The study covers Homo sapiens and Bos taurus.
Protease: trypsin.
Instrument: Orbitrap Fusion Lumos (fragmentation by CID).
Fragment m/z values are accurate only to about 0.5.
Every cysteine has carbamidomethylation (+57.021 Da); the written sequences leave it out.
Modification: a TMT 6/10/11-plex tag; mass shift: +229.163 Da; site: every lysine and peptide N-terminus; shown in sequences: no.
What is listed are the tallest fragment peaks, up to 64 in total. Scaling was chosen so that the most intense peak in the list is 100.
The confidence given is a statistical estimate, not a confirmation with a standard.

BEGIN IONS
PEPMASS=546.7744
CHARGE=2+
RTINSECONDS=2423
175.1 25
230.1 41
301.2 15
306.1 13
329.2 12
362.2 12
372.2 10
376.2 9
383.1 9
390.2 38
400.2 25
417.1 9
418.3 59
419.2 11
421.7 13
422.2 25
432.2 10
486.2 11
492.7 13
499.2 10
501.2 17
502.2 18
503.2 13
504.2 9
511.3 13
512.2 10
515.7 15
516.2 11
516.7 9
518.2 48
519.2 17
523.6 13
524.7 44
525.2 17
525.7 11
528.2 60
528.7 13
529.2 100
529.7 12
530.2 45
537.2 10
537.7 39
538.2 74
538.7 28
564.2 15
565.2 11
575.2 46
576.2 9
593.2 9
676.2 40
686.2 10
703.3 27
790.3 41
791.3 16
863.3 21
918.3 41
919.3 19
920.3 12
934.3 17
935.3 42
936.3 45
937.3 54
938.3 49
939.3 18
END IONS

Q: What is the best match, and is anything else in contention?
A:
1. CQGTNQR: 95%

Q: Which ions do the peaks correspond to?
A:
ion	m/z
y1+	175.1
a1+	362.2
b1+	390.2
y3-NH3+	400.2
y3+	417.1
b2-NH3+ or y4-NH3+	501.2
y4+ or b2+	518.2
parent-H2O++	538.2
y5+ or b3+	575.2
b4+	676.2
y6-NH3+	686.2
y6+	703.3
b5+	790.3
b5+ isotope	791.3
b6+	918.3
b6+ isotope	919.3

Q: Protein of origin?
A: Abasic site processing protein HMCES (HMCES, Q96FZ2, Homo sapiens), residues 131 to 137.

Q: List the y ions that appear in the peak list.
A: y1, y3 and y6.

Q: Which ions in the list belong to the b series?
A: b1, b4, b5 and b6.